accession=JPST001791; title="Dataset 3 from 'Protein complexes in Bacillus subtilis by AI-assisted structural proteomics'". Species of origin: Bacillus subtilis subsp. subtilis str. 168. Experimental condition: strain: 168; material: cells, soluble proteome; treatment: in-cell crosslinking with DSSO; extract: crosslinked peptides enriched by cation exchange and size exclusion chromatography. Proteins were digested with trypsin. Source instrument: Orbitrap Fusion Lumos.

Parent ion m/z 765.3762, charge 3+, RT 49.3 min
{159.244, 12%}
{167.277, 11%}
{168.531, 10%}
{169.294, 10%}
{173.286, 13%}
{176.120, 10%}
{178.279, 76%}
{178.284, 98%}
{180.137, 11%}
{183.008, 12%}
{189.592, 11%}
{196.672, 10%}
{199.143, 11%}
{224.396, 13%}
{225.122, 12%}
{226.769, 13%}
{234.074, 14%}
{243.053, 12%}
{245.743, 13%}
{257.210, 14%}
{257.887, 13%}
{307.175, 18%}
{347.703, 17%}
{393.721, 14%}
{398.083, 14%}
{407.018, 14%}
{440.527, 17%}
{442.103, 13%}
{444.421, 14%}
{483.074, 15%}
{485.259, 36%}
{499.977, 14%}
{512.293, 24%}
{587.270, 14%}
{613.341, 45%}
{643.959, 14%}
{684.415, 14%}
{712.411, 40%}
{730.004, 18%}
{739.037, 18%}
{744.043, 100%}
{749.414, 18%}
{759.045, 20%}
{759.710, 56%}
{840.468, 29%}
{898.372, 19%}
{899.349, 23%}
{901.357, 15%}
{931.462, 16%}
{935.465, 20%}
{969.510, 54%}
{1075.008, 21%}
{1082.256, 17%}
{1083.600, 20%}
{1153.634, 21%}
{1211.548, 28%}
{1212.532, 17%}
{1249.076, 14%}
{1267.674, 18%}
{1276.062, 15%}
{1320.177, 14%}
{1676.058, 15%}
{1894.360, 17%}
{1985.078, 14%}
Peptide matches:
#1 RAGINTVQELANKTEEDM[Oxidation]MK [uncertain, 60%]
#2 RAGINTVQELANKTEEDMM[Oxidation]K [uncertain, 40%]
Same sequence; the site is what is uncertain.
Protein's organism: Bacillus subtilis
Measured neutral mass: 2293.107 Da
Explained peaks, assuming the first:
307.18,b(6)²⁺
347.70,b(7)-H2O²⁺
485.26,b(9)²⁺
512.29,b(5)
613.34,b(6)
684.42,a(7)
712.41,b(7)
744.04,p-CH4SO³⁺
840.47,b(8)
899.35,y(7)
935.47,b(17)²⁺
969.51,b(9)
1153.63,b(11)
1212.53,y(10)
1267.67,b(12)